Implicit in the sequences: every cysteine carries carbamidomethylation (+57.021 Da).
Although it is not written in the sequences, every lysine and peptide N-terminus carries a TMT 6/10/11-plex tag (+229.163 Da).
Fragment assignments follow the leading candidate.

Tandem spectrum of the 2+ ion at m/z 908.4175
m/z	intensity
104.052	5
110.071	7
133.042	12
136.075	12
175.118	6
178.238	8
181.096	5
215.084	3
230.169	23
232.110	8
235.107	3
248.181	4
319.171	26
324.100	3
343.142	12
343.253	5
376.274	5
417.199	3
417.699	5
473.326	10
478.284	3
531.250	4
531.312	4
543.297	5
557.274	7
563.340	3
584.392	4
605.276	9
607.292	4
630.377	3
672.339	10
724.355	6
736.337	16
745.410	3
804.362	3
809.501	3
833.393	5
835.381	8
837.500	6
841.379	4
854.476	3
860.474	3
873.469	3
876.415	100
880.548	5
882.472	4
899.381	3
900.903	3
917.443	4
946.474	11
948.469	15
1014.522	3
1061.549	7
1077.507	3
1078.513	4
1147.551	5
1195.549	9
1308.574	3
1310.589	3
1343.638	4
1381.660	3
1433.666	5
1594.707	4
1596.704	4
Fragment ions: 175.118 is y1; 319.171 is y3; 531.250 is y5; 804.362 is y7; 917.443 is y8; 1195.549 is y10; 1310.589 is y11; 899.381 is b5; 557.274 is b3-64; 835.381 is b5-64; 948.469 is b6-64; 1061.549 is b7-64; 1433.666 is b10-64; 876.415 is prec-64^2+; 104.052 is Imm-M; 133.042 is Imm-C(cam); 230.169 is cleaved tag
Best candidate: M[Oxidation]EDFMLLCPDGSR (0.75) / MEDFM[Oxidation]LLCPDGSR (0.15)
The site of the modification is ambiguous.

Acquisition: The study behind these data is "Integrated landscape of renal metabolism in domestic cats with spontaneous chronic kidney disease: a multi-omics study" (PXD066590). The sample material stems from Felis catus. Sample details: material: kidney cortex. Proteins were digested with trypsin. Instrument | Orbitrap Fusion Lumos.